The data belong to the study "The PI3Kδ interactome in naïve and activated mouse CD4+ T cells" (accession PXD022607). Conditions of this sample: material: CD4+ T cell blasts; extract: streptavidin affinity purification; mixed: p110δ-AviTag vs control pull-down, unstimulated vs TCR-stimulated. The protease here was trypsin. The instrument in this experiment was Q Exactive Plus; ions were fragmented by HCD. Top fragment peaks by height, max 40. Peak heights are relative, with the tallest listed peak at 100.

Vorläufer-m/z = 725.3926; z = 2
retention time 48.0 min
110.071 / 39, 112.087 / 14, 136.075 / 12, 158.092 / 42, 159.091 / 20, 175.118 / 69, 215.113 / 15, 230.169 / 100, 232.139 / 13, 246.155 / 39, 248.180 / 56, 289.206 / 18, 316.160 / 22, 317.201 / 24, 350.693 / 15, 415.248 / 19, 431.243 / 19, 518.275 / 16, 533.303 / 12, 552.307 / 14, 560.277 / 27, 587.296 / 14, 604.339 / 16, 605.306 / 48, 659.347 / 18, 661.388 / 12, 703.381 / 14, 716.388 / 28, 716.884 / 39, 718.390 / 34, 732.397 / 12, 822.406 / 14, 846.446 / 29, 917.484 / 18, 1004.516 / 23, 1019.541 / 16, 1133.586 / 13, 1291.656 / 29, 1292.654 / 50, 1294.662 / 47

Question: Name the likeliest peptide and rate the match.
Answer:
#1 [+229.1629]-SNSSLQASLTGR | 99%

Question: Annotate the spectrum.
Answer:
mz,ion
112.087,immonium R-NH3
158.092,y1-NH3
175.118,y1
215.113,y2-NH3
230.169,cleaved tag
232.139,y2
289.206,a1
316.160,y3-NH3
317.201,b1
431.243,b2
518.275,b3
533.303,y5
587.296,b4-H2O
604.339,y6
605.306,b4
716.388,parent-H2O++
716.884,parent-NH3++
718.390,b5
732.397,y7
846.446,b6
917.484,b7
1004.516,b8
1019.541,y10
1133.586,y11

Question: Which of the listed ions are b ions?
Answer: b1, b2, b3, b4, b5, b6, b7 and b8.

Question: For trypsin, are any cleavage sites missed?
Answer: Zero missed sites.

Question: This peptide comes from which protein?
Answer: Transmembrane protein 214 (Tmem214, Q8BM55), residues 503 to 514.